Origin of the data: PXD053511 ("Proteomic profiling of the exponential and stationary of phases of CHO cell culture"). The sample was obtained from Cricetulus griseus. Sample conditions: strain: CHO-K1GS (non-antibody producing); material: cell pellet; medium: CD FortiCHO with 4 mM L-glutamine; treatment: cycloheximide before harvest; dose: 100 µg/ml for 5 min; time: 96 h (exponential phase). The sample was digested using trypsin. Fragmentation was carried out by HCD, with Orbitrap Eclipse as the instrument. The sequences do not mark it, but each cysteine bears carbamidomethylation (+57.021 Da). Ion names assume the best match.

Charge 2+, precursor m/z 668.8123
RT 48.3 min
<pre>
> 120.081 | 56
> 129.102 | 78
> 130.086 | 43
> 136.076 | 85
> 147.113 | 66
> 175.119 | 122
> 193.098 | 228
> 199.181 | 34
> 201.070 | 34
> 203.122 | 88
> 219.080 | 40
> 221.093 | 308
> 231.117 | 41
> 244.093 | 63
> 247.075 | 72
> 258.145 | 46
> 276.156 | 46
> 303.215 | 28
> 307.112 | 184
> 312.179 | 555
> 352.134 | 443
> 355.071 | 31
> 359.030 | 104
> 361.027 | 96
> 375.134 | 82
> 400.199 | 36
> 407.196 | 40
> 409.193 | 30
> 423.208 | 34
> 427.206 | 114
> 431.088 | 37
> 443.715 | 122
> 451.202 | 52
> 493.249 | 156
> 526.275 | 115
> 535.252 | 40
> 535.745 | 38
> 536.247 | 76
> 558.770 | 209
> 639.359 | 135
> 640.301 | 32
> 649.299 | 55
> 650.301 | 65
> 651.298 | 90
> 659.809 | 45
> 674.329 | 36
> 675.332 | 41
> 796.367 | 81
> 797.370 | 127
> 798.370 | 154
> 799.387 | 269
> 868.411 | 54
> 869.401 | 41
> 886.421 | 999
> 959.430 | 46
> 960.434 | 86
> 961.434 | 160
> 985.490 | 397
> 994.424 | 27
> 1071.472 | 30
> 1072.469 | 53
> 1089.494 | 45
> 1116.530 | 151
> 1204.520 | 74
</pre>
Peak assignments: 175.119 y1 +R, 312.179 y2 +H, 427.206 y3 +D, 526.275 y4 +V, 639.359 y5 +L, 799.387 y6 +C, 400.199 y6^2+, 886.421 y7 +S, 443.715 y7^2+, 985.490 y8 +V, 493.249 y8^2+, 1116.530 y9 +M, 558.770 y9^2+, 640.301 y10^2+ +Y, 221.093 b2 +GY, 352.134 b3 +M, 451.202 b4 +V, 409.193 y3-H2O, 868.411 y7-H2O, 869.401 y7-NH3, 193.098 a2, 423.208 a4, 659.809 p-H2O^2+, 203.122 int. MV-CO, 231.117 int. MV, 136.076 imm. Y
Peptide: GYMVSCLVDHR [99%]
Mods: only the fixed ones
Precursor mass error: +2.7 ppm
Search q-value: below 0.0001
Precursor neutral mass: 1335.610 Da
Residues the ladder does not order: none